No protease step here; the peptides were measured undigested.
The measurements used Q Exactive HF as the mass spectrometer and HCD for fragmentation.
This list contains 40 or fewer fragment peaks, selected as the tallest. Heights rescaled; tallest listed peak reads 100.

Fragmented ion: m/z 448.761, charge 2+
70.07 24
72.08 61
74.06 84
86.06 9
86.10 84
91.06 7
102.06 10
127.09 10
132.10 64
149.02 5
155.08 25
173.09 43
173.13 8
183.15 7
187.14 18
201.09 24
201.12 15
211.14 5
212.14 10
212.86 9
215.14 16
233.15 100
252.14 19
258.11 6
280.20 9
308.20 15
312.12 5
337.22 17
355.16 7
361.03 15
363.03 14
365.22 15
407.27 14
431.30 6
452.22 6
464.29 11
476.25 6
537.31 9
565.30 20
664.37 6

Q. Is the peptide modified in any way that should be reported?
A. Negative.

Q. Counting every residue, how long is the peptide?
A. 9 amino acid residues.

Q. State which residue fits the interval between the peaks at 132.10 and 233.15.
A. The separation is 101.05, consistent with threonine (T) at residue mass 101.05.

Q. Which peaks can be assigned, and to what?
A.
- immonium P, 70.07
- immonium V, 72.08
- immonium T, 74.06
- immonium L/I, 86.10
- immonium E, 102.06
- GP-CO internal, 127.09
- y1, 132.10
- GP internal, 155.08
- a2, 173.09
- VT-CO internal, 173.13
- PI-CO internal, 183.15
- b2, 201.09
- VT internal, 201.12
- PI internal, 211.14
- y2-H2O, 215.14
- y2, 233.15
- GPP internal, 252.14
- b3, 258.11
- PPI internal, 308.20
- b4, 355.16
- GPPI internal, 365.22
- PPIV internal, 407.27
- b5, 452.22
- a6, 537.31
- b6, 565.30
- b7, 664.37

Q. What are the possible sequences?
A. AEGPPIVTL
Assignment confidence: very strong, 99%
Could also be: -